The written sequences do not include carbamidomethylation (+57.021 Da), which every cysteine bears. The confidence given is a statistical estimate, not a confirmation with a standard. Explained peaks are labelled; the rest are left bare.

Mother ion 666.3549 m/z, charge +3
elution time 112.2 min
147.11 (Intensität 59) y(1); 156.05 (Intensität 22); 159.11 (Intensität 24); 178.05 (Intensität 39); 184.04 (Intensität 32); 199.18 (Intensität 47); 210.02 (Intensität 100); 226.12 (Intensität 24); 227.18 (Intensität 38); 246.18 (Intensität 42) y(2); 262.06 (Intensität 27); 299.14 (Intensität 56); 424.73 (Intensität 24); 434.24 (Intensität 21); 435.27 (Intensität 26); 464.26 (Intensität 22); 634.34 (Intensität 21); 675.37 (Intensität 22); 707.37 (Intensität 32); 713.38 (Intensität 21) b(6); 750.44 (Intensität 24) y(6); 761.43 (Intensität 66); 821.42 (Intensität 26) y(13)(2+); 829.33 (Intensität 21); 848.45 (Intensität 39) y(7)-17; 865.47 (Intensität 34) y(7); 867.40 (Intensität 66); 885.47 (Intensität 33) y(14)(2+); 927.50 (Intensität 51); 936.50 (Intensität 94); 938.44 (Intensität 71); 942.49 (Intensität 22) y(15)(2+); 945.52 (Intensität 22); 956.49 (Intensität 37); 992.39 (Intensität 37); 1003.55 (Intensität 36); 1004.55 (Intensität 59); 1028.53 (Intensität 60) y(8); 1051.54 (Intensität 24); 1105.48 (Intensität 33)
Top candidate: INKLEDQKYDLEYVVK [98%]
PTMs: none
Formula: C91H145N21O29
Monoisotopic mass: 1996.0517 Da
Error: -4.4 ppm
Matched intensity: 23%
Neutral mass: 1996.043 Da
Order not fixed by the main ion series: L4-D6, Q7-K8, L11-V14
Probable second peptide in the scan: LLAHPTQPSLACAENFVK [z=3] - b(2) 227.18 | b(4) 435.27 | y(6) 707.37 | b(7) 761.43 | y(7) 867.40 | y(8) 938.44 | b(9) 945.52

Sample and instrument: Species sampled: Drosophila melanogaster. The sample: material: whole larvae lysate; extract: anti-Myc immunoprecipitation. Cleavage enzyme: trypsin. Acquisition instrument: Q Exactive.